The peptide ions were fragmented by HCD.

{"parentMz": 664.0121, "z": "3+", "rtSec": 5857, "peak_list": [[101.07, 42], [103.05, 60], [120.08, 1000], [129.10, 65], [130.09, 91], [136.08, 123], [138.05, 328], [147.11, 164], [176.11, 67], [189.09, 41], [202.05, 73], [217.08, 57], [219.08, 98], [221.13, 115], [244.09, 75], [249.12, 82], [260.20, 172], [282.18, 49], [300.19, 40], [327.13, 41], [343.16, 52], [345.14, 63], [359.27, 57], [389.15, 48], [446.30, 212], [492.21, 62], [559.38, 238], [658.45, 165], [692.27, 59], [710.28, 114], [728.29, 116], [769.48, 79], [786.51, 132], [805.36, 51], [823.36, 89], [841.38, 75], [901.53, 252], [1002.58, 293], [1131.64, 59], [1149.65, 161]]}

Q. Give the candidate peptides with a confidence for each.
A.
- AM(ox)STYTGIFTDQVLSVLK - high, 99%

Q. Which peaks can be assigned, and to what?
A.
mz,ion
147.11,y1
260.20,y2
359.27,y3
446.30,y4
559.38,y5
658.45,y6
786.51,y7
901.53,y8
1002.58,y9
1149.65,y10
219.08,b2
728.29,b7
841.38,b8
129.10,y1-H2O
130.09,y1-NH3
769.48,y7-NH3
1131.64,y10-H2O
343.16,b4-CH4SO
389.15,b4-H2O
710.28,b7-H2O
823.36,b8-H2O
189.09,ST internal
217.08,TD internal
221.13,FT-CO internal
244.09,DQ internal
249.12,FT internal
282.18,VLS-H2O internal
300.19,VLS internal
345.14,TDQ internal
492.21,FTDQ internal
101.07,imm Q
120.08,imm F
136.08,imm Y

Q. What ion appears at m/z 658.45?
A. It is y6 at m/z 658.45: the last 6 residues (VLSVLK), charge 1+.

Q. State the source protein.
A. Apolipoprotein C-II (APOC2, P02655), residues 81 to 98.